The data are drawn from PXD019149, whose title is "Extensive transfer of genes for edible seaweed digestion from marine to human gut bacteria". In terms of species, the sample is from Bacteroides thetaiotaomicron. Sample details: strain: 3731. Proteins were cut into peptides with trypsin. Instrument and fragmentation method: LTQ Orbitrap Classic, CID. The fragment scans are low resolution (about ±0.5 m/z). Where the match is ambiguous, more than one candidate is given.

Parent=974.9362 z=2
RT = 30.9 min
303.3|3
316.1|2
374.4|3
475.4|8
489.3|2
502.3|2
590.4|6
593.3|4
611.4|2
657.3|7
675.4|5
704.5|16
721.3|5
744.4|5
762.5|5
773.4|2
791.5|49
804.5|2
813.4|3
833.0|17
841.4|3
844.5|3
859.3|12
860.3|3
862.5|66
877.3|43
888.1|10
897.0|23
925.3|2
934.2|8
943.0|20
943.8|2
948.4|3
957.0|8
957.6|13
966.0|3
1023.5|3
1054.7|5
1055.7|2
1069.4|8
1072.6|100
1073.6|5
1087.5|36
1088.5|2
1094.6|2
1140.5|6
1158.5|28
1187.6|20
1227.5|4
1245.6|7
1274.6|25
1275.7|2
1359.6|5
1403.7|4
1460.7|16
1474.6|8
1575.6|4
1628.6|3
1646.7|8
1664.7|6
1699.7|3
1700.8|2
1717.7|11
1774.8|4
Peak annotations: y3 303.3, y4 374.4, y5 475.4, y6 590.4, y7 704.5, y8 791.5, y9 862.5, y11 1072.6, y12 1187.6, y13 1274.6, y14 1403.7, y15 1460.7, y16++ 804.5, y17 1664.7, y17++ 833.0, y18++ 897.0, b5 489.3, b7 675.4, b8 762.5, b9 877.3, b11 1087.5, b12 1158.5, b13 1245.6, b14 1359.6, b15 1474.6, b16 1575.6, b17 1646.7, b18 1717.7, y8-H2O 773.4, y9-H2O 844.5, y11-H2O 1054.7, y18-H2O++ 888.1, b7-H2O 657.3, b8-H2O 744.4, b9-H2O 859.3, b11-H2O 1069.4, b12-H2O 1140.5, b13-H2O 1227.5, b17-H2O 1628.6, b18-H2O 1699.7, precursor-H2O++ 966.0, y11-H2O isotope 1055.7, y11 isotope 1073.6, b11 isotope 1088.5, y13 isotope 1275.7
Interpretation: GVQGM(ox)GESDPIASNDTAAGR (99%)
Modified residues: oxidation on M5; Formula: C76H125N25O33S; Calculated mass: 1947.8592 Da; Error: -0.7 ppm; Matched intensity: 87%; Bonds covered: 16 of 19; Order not shown by the fragments: G1-V2, P10-I11, G19-R20